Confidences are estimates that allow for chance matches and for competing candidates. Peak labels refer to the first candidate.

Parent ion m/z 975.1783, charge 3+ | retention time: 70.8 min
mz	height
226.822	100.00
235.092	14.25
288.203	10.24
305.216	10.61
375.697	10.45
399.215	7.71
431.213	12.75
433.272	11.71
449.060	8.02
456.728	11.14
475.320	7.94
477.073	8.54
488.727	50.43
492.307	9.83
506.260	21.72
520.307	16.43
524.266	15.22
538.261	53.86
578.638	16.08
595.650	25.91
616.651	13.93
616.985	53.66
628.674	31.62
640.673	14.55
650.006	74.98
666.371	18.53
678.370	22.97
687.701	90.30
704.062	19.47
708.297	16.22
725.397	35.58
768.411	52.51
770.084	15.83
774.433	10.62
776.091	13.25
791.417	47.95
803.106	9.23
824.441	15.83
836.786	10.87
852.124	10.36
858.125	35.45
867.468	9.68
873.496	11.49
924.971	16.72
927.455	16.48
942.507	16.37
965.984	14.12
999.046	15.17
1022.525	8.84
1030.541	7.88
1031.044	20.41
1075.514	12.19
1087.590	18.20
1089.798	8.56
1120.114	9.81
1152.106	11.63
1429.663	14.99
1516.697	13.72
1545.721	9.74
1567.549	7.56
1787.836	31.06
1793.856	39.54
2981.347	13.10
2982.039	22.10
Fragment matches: 538.261 is b7(2+) | 488.727 is b6(2+) | 1031.044 is b13(2+) | 1087.590 is b14(2+) | 924.971 is b11(2+) | 235.092 is y2 | 965.984 is b12-17(2+) | 431.213 is b5(2+) | 1075.514 is b7 | 1152.106 is b15(2+) | 305.216 is cleaved tag | 867.468 is b10(2+) | 1022.525 is b13-17(2+)
Shortlist:
  (tmtpro)-SGM(ox)HQDVPK(tmtpro)EDVIIESVTVSE [90%]
Monoisotopic mass: 2922.5141 Da; Error: -0.4 ppm; Explained intensity: 18%; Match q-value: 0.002; Neutral mass: 2922.513 Da

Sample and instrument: enzyme=trypsin. MS instrument: Orbitrap Fusion Lumos.